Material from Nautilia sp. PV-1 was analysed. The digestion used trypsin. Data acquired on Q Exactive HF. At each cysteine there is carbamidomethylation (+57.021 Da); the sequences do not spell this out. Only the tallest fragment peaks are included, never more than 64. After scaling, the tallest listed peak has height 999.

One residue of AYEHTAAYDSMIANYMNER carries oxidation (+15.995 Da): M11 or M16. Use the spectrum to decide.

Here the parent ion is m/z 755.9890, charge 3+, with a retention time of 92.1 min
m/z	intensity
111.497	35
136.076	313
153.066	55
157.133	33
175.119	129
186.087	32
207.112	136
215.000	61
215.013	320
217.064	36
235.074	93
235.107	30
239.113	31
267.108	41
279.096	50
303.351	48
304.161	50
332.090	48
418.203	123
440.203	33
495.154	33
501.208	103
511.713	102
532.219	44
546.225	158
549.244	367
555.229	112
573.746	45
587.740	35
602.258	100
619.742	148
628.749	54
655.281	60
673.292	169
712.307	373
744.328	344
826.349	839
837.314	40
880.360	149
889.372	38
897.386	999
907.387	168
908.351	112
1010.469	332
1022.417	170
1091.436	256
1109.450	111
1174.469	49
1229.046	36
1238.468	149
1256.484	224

On the basis of y5 at 712.307, y6 at 826.349 and y7 at 897.386, the site that fits is M11, not M16. The modification is placed on M11, which gives AYEHTAAYDSM[Oxidation]IANYMNER.

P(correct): 99%
Ions assigned:
175.119 y1 +R
304.161 y2 +E
418.203 y3 +N
549.244 y4 +M
712.307 y5 +Y
826.349 y6 +N
897.386 y7 +A
1010.469 y8 +I
235.107 b2 +AY
501.208 b4 +EH
602.258 b5 +T
673.292 b6 +A
744.328 b7 +A
907.387 b8 +Y
1022.417 b9 +D
511.713 b9(2+)
1109.450 b10 +S
555.229 b10(2+)
1256.484 b11 +M[Oxidation]
628.749 b11(2+)
532.219 y4-NH3
880.360 y7-NH3
655.281 b6-H2O
1091.436 b10-H2O
546.225 b10-H2O(2+)
1238.468 b11-H2O
619.742 b11-H2O(2+)
207.112 a2
186.087 int AN
217.064 int SM[Oxidation]-H2O
235.074 int SM[Oxidation]
239.113 int HT
267.108 int EH
279.096 int YD
136.076 immonium Y